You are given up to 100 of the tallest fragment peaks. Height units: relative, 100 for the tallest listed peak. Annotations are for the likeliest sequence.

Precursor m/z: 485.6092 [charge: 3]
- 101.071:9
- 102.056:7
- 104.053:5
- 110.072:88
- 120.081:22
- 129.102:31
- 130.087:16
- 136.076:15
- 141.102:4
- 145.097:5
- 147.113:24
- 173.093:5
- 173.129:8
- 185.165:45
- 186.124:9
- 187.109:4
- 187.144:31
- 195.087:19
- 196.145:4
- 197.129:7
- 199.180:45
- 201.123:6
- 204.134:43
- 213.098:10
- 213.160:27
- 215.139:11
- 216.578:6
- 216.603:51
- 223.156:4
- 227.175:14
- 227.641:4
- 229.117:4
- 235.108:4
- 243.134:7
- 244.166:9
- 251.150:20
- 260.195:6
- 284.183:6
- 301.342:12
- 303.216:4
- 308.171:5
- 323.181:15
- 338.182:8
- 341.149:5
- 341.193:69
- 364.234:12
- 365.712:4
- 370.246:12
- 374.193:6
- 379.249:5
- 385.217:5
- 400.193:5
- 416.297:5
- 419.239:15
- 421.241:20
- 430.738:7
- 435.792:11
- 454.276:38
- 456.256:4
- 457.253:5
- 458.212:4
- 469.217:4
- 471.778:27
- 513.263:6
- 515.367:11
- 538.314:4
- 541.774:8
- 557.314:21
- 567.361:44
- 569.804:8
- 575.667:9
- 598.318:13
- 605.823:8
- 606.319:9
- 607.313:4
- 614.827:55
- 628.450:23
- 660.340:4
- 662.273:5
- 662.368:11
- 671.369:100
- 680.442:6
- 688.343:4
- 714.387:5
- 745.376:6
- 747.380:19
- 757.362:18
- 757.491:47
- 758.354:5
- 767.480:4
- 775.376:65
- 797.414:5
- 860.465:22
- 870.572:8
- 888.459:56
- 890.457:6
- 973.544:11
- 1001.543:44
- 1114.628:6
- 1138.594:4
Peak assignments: {"110.072": "H immonium", "129.102": "y1-H2O", "130.087": "y1-NH3", "147.113": "y1", "173.129": "SI-CO internal", "186.124": "y2-H2O", "187.109": "y2-NH3", "195.087": "HG internal", "199.180": "a2", "201.123": "SI internal", "204.134": "y2", "223.156": "LH-CO internal", "227.175": "b2", "227.641": "y4²⁺", "229.117": "LD internal", "251.150": "LH internal", "284.183": "y5²⁺", "308.171": "LHG internal", "323.181": "y3-H2O", "341.193": "y3", "364.234": "LLH internal", "385.217": "LDR internal", "454.276": "y4", "557.314": "y10²⁺", "567.361": "y5", "605.823": "y11-H2O²⁺", "606.319": "y11-NH3²⁺", "614.827": "y11²⁺", "662.368": "y12-H2O²⁺", "671.369": "y12²⁺", "680.442": "y6", "688.343": "b6", "747.380": "a7", "757.362": "b7-H2O", "758.354": "b7-NH3", "767.480": "y7", "775.376": "b7", "860.465": "a8", "888.459": "b8", "973.544": "a9", "1001.543": "b9", "1114.628": "b10"}
Potential peptides:
#1 ILDRCSSILLHGK (99%)
Modifications: none; Theoretical neutral mass: 1453.8075 Da; Backbone bonds with an ion: 10 of 12; Source protein: Sodium/potassium-transporting ATPase subunit alpha-1 (Atp1a1, Q8VDN2); Residues: 514-526; Protein's organism: Mus musculus; Measured neutral mass: 1453.806 Da

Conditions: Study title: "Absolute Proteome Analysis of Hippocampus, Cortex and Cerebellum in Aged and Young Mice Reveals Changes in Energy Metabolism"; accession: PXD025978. The sample is from Mus musculus. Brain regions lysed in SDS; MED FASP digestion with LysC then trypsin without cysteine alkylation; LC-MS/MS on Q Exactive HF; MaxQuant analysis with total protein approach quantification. The sample: strain: C57BL/10J; extract: SDS lysate, MED FASP LysC and trypsin digest. Enzymatic digestion was performed using trypsin. Setup: Q Exactive HF, HCD.